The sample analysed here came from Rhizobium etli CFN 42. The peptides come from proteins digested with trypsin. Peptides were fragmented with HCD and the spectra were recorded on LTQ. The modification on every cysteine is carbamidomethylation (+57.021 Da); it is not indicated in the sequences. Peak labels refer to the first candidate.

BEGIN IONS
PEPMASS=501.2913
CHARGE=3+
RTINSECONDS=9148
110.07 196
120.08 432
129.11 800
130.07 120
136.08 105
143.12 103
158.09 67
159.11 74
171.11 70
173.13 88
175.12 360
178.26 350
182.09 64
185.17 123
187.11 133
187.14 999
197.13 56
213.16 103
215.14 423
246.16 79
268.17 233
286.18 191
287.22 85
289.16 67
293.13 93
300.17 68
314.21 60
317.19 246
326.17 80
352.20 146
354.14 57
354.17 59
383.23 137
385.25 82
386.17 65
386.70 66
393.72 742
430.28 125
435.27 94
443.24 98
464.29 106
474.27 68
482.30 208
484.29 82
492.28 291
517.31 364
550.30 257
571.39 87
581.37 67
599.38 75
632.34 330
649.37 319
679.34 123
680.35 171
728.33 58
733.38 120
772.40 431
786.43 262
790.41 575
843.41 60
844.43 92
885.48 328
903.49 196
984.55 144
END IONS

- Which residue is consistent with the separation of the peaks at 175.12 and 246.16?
  A gap of 71.04 fits alanine (A), residue mass 71.04.

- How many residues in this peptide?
  Number of residues: 15.

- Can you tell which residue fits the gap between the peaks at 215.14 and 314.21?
  Taking the difference yields 99.07, in agreement with valine (V), residue mass 99.07.

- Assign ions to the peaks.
  175.12 y1, 246.16 y2, 317.19 y3, 430.28 y4, 517.31 y5, 632.34 y6, 733.38 y7, 790.41 y8, 903.49 y9, 215.14 b2, 314.21 b3, 599.38 b6, 158.09 y1-NH3, 300.17 y3-NH3, 772.40 y8-H2O, 386.70 y8-H2O²⁺, 885.48 y9-H2O, 443.24 y9-H2O²⁺, 984.55 y10-H2O, 197.13 b2-H2O, 383.23 b4-H2O, 482.30 b5-H2O, 581.37 b6-H2O, 187.14 a2, 143.12 internal LG-CO, 159.11 internal VS-CO, 171.11 internal LG, 185.17 internal LV-CO, 187.11 internal VS, 213.16 internal LV, 268.17 internal VSV-H2O, 286.18 internal VSV, 385.25 internal VSVV

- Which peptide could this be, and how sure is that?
  TLVSVVLGTDSLAAR
Confidence: 99%
Close rivals: none found

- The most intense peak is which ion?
  m/z 187.14 is due to a2, that is, the first 2 residues (TL), charge 1+, minus CO.